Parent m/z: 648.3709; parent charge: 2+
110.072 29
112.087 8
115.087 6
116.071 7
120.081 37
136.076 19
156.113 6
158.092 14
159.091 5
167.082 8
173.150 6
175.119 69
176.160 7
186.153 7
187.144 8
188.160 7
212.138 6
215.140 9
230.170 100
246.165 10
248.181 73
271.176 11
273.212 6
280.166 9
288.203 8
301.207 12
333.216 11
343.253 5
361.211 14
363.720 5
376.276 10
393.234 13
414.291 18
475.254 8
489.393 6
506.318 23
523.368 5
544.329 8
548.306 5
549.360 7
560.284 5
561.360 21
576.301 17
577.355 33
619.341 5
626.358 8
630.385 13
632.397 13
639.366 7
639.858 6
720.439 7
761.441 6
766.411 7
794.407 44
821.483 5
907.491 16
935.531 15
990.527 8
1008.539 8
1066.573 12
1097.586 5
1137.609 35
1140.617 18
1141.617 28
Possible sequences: {"(tmt)-MNTAFLTLR": "99%"}
Modified residues: a TMT 6/10/11-plex tag on the N-terminus | Chemical formula: C55[13C]4H99N14[15N]O15S | Mass error: +0.2 ppm | Intensity explained: 44% | Observed mass: 1294.727 Da | Order not fixed by the main ion series: A4-F5
Peak labels: 112.087 is R-NH3 immonium, 120.081 is F immonium, 158.092 is y1-NH3, 175.119 is y1, 230.170 is intact tag, 271.176 is y2-NH3, 288.203 is y2, 333.216 is a1, 361.211 is b1, 475.254 is b2, 548.306 is a3, 576.301 is b3, 639.366 is precursor-H2O²⁺, 639.858 is precursor-NH3²⁺, 720.439 is y6, 766.411 is a5, 794.407 is b5, 821.483 is y7, 907.491 is b6, 935.531 is y8, 990.527 is b7-H2O, 1008.539 is b7

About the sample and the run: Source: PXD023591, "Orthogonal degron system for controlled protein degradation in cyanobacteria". Sample organism: Synechococcus elongatus PCC 7942 = FACHB-805. Experimental condition: strain: PCC 7942; method: TMT labelling, nanoLC-MS/MS Q Exactive HF-X, HCD DDA; mixed conditions: uninduced, 2 h induced, 4 h induced degron system (3 replicates each). Peptides were generated by digestion with trypsin.